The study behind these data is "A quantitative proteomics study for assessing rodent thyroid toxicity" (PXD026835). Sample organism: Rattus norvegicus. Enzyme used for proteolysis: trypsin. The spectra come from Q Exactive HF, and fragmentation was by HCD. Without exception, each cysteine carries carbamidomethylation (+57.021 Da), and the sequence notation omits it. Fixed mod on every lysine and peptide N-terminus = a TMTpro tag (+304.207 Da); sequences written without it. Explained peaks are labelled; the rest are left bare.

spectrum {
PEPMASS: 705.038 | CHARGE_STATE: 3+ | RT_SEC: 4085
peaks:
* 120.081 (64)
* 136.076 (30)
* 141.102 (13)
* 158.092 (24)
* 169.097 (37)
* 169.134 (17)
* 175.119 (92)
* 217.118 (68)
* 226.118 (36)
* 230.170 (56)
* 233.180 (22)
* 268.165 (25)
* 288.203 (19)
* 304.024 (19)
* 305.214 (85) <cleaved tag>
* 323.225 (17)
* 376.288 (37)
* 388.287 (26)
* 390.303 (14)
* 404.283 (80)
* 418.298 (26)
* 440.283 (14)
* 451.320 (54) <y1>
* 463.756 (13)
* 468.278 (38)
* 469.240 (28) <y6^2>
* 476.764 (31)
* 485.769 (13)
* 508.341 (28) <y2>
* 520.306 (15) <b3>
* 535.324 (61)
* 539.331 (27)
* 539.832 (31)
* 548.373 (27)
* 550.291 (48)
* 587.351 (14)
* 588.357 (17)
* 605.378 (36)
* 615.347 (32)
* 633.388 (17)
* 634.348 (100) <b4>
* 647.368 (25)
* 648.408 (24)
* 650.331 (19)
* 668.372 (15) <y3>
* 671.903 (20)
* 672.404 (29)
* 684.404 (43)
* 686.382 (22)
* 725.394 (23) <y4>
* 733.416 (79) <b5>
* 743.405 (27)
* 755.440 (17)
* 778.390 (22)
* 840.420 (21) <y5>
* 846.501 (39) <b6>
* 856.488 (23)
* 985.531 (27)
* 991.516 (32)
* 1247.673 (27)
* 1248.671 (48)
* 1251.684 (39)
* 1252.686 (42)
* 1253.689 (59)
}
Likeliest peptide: SGANVLICGPN(+0.98)GCGK (very high, 99%)
Matched intensity: 22% | Cleavages seen: 10 of 14 | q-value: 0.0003 | From protein: ATP-binding cassette sub-family D member 3 (Abcd3, P16970) | Position in protein: 465-479 | Species: Rattus norvegicus